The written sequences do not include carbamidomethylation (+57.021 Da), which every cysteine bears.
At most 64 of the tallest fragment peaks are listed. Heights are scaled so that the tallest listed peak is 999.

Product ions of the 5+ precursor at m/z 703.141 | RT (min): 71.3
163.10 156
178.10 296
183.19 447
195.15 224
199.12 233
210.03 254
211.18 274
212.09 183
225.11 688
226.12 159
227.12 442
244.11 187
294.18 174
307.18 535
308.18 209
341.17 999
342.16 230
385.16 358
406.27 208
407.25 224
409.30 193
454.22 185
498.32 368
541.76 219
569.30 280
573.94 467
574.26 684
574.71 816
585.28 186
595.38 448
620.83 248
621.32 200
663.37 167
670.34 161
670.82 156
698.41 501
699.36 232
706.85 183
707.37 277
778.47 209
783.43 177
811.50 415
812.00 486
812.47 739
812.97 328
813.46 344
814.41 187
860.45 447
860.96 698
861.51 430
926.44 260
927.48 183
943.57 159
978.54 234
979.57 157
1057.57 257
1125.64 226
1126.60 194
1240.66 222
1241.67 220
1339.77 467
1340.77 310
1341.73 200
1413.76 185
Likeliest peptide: SHCIAEIDKDAVPENLPPLTADFAEDKEVCK
Estimated probability: 99%
Molecular formula: C151H239N39O53S2 | Matched intensity: 44% | Cleavages seen: 19 of 30 | Stretches of unproven order: S1-H2, K9-D10, A11-V12, P13-L16, P18-L19, T20-D22, K27-E28, C30-K31
Identified fragments: 307.18: y2 | 406.27: y3 | 663.37: y5 | 778.47: y6 | 454.22: y7++ | 978.54: y8 | 1125.64: y9 | 706.85: y12++ | 812.00: y14++ | 860.45: y15++ | 574.26: y15+++ | 225.11: b2 | 385.16: b3 | 498.32: b4 | 569.30: b5 | 698.41: b6 | 811.50: b7 | 926.44: b8 | 585.28: b10++ | 1339.77: b12 | 620.83: b11++ or y10++ | 670.34: a6 or b12++ | 783.43: b14++ or a7 | 1240.66: y10 or b11 | 699.36: b6 M+1 | 927.48: b8 M+1 | 979.57: y8 M+1 | 1126.60: y9 M+1 | 1340.77: b12 M+1

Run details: The proteins had been digested by trypsin. Fragmentation by HCD. Expect fragment mass errors of up to 0.5 m/z.